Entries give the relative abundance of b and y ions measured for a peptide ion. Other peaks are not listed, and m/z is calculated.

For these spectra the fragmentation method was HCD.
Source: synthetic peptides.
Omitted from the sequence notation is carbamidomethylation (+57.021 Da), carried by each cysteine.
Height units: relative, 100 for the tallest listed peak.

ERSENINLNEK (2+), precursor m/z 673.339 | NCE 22
[147.113, 33] = y1
[276.155, 24] = y2
[286.151, 8] = b2
[390.198, 24] = y3
[478.743, 6] = b8(2+)
[502.226, 13] = b4
[503.282, 11] = y4
[535.765, 6] = b9(2+)
[600.286, 41] = b10(2+)
[608.818, 100] = y10(2+)
[616.269, 6] = b5
[617.325, 17] = y5
[729.353, 26] = b6
[843.396, 21] = b7
[844.452, 15] = y7
[956.480, 36] = b8
[1060.527, 12] = y9
[1070.522, 30] = b9
[1199.565, 34] = b10

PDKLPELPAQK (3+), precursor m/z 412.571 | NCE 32
[147.113, 11] = y1
[213.087, 10] = b2
[222.134, 32] = y4(2+)
[227.637, 1] = b4(2+)
[275.171, 16] = y2
[276.163, 6] = b5(2+)
[278.676, 1] = y5(2+)
[340.684, 25] = b6(2+)
[341.182, 27] = b3
[346.208, 24] = y3
[391.724, 5] = y7(2+)
[397.226, 8] = b7(2+)
[443.261, 100] = y4
[445.753, 3] = b8(2+)
[448.266, 1] = y8(2+)
[454.266, 31] = b4
[481.271, 1] = b9(2+)
[551.319, 4] = b5
[556.345, 12] = y5
[569.827, 1] = y10(2+)
[680.361, 15] = b6
[685.388, 3] = y6
[782.441, 11] = y7
[793.445, 4] = b7
[895.525, 1] = y8
[961.535, 1] = b9

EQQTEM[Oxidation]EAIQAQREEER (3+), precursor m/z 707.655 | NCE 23
[175.119, 1] = y1
[258.108, 16] = b2
[304.162, 3] = y2
[359.678, 2] = y5(2+)
[386.167, 5] = b3
[423.707, 3] = y6(2+)
[433.204, 1] = y3
[459.225, 11] = y7(2+)
[487.215, 2] = b4
[523.255, 24] = y8(2+)
[579.797, 12] = y9(2+)
[615.315, 17] = y10(2+)
[679.837, 23] = y11(2+)
[753.354, 66] = y12(2+)
[817.876, 67] = y13(2+)
[868.399, 100] = y14(2+)
[909.402, 1] = b15(2+)
[932.429, 67] = y15(2+)

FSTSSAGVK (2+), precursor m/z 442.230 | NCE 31
[147.113, 17] = y1
[235.108, 25] = b2
[246.181, 3] = y2
[303.203, 10] = y3
[325.179, 3] = y7(2+)
[374.240, 7] = y4
[461.272, 15] = y5
[548.304, 33] = y6
[649.352, 100] = y7
[736.384, 79] = y8

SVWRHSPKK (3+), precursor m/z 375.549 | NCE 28
[147.113, 36] = y1
[187.108, 13] = b2
[275.208, 6] = y2
[333.677, 9] = b5(2+)
[372.261, 10] = y3
[459.293, 9] = y4
[469.770, 100] = y7(2+)
[489.767, 12] = b8(2+)
[519.304, 20] = y8(2+)
[666.347, 8] = b5
[753.379, 7] = b6